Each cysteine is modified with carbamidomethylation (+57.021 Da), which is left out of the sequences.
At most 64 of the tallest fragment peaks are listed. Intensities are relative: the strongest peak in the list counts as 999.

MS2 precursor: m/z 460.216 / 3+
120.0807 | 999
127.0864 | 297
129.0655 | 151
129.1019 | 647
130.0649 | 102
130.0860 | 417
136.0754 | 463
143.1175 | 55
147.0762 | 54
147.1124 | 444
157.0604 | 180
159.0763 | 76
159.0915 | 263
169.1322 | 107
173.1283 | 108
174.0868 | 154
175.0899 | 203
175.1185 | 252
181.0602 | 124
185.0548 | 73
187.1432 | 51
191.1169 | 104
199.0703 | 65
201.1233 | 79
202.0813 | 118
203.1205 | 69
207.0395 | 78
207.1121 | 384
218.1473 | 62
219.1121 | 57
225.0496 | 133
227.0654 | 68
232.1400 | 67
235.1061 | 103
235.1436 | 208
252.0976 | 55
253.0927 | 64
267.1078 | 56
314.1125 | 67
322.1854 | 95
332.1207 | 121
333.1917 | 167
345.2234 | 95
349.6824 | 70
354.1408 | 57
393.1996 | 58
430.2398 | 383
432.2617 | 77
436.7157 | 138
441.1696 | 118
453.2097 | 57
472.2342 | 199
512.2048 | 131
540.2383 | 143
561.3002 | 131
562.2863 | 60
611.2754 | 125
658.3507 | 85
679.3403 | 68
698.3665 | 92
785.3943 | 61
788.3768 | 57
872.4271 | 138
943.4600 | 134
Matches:
* NSSFASSHEVWK | 99%
Calculated monoisotopic mass: 1377.6313 Da
Bond coverage: 9 of 11
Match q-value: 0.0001
Protein: DNA-directed RNA polymerase III subunit RPC6 (Polr3f, Q921X6)
Species: Mus musculus
Order not shown by the fragments: N1-S2, S3-F4
Fragment matches: 120.0807 is Imm-F | 129.1019 is y1-H2O | 130.0860 is y1-NH3 | 147.1124 is y1 | 159.0915 is Imm-W | 174.0868 is a2 | 185.0548 is b2-NH3 | 202.0813 is b2 | 333.1917 is y2 | 349.6824 is y5(2+) | 354.1408 is int SHE | 393.1996 is y6(2+) | 432.2617 is y3 | 436.7157 is y7(2+) | 441.1696 is int SSHE | 453.2097 is int SHEV | 472.2342 is y8(2+) | 561.3002 is y4 | 698.3665 is y5 | 785.3943 is y6 | 872.4271 is y7 | 943.4600 is y8

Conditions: Taxon: Mus musculus. The sample: material: male germ cells; fraction: fraction 2. Enzyme used for proteolysis: trypsin. How were the spectra acquired? On Q Exactive HF, using HCD.